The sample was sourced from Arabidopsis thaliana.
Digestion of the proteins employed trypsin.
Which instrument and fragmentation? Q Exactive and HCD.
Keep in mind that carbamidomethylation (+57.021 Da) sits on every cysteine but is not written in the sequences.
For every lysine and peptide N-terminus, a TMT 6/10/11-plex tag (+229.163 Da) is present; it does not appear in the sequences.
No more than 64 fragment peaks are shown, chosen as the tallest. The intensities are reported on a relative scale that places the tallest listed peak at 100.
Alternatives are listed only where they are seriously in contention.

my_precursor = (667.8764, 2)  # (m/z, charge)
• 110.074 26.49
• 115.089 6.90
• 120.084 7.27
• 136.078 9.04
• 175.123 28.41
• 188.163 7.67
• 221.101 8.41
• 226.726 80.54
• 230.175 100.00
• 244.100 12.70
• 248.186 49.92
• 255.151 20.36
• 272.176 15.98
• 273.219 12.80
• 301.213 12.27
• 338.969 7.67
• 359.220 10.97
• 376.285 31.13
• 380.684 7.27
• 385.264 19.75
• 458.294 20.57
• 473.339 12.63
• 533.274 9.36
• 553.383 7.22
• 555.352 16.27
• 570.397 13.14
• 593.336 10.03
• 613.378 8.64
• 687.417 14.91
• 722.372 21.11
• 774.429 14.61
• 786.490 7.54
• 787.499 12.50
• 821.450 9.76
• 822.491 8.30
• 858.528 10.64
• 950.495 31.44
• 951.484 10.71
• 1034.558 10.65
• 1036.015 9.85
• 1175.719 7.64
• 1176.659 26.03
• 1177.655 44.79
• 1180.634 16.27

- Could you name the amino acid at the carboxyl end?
  R = arginine.

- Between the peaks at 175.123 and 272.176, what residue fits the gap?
  For a gap of 97.053, the match is proline (P), with residue mass 97.053.

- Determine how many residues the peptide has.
  9 residues long.

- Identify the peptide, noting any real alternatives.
  AYEEVELPR (confidence 99%)

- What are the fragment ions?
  {"136.078": "Y immonium", "175.123": "y1+", "230.175": "intact tag", "255.151": "y2-NH3+", "272.176": "y2+", "273.219": "a1+", "301.213": "b1+", "385.264": "y3+", "593.336": "b3+", "613.378": "y5+", "722.372": "b4+", "821.450": "b5+", "950.495": "b6+", "951.484": "b6+ 13C", "1034.558": "y8+"}

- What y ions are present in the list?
  y1, y2, y3, y5 and y8.

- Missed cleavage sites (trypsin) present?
  Missed cleavages: none.

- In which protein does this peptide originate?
  Coiled-coil domain-containing protein (AXX17_At1g16980, A0A178WLE6), residues 187 to 195 (shared; other genes: 3).

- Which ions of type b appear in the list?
  b1, b3, b4, b5 and b6.